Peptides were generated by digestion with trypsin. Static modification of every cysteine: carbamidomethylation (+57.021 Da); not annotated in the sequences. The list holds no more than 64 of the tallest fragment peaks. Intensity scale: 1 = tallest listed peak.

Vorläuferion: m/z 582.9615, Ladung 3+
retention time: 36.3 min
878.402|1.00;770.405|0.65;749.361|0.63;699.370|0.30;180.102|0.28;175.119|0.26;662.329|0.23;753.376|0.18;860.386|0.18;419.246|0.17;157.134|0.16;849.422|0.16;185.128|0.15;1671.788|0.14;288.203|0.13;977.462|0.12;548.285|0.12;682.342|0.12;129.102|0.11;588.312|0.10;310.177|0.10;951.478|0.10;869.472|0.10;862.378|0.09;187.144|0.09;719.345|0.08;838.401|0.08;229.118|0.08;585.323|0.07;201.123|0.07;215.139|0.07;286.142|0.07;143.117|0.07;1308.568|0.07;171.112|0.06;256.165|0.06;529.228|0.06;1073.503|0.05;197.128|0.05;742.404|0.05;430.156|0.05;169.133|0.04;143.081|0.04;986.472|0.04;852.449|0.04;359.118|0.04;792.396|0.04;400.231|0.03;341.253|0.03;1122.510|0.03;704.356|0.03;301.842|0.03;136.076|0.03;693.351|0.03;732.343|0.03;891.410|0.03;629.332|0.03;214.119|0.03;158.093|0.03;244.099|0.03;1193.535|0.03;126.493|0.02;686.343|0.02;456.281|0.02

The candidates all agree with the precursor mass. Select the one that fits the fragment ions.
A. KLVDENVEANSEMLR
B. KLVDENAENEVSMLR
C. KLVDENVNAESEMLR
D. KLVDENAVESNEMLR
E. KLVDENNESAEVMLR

The answer is KLVDENAVESNEMLR, option D.

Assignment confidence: near certain
Peak assignments:
175.119 y1
288.203 y2
419.246 y3
548.285 y4
662.329 y5
749.361 y6
878.402 y7
977.462 y8
341.253 b3
456.281 b4
585.323 b5
699.370 b6
770.405 b7
869.472 b8
158.093 y1-NH3
860.386 y7-H2O
682.342 b6-NH3
753.376 b7-NH3
852.449 b8-NH3
742.404 a7
143.117 internal-AV-CO
171.112 internal-AV
201.123 internal-VE-CO
229.118 internal-VE
359.118 internal-DEN
430.156 internal-DENA
Further peaks fit a co-eluting peptide: LM(+15.99)GLDLPHGGHLSHGYQTPQR (4+), giving y3 400.231, y5 629.332, y6 792.396, y7 849.422, y8 986.472